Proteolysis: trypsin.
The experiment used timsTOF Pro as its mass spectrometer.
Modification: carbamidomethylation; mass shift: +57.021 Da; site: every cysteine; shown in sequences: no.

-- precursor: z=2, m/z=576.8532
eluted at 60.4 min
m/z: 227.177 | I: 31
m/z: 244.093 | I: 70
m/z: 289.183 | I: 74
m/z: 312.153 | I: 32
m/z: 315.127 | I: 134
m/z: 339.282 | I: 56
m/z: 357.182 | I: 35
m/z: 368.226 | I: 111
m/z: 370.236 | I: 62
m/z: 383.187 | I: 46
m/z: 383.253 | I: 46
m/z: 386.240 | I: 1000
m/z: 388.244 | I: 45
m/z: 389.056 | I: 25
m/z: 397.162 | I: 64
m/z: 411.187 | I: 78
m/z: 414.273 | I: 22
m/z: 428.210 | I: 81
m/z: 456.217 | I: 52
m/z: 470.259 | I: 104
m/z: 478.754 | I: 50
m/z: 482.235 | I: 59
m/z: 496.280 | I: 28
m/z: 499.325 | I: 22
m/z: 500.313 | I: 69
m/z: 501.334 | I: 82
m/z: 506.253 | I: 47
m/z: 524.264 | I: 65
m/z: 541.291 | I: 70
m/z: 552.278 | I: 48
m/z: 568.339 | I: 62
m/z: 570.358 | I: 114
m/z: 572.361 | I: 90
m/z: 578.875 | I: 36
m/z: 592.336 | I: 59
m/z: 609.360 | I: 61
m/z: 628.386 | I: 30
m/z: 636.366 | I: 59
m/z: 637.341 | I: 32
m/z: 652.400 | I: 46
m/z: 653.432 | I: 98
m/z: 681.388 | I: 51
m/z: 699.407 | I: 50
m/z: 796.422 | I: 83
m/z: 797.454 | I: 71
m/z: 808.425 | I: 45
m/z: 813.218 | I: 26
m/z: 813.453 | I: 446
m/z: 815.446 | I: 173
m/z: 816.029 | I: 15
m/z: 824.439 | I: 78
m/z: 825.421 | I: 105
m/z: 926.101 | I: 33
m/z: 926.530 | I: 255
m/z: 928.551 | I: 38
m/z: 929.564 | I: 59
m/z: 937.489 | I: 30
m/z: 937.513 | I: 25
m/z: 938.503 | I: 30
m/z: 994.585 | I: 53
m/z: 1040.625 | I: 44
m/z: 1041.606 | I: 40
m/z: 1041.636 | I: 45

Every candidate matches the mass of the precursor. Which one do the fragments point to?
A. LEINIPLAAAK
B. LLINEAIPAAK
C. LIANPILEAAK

Answer: B

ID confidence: confident
Peak labels:
| m/z | ion |
|---|---|
| 227.18 | b2+ |
| 244.09 | internal NE |
| 289.18 | y3+ |
| 386.24 | y4+ |
| 470.26 | internal LINE |
| 499.33 | y5+ |
| 568.34 | p-NH3++ |
| 570.36 | y6+ |
| 636.37 | b6-H2O+ |
| 681.39 | y7-H2O+ |
| 699.41 | y7+ |
| 796.42 | y8-NH3+ |
| 813.45 | y8+ |
| 926.53 | y9+ |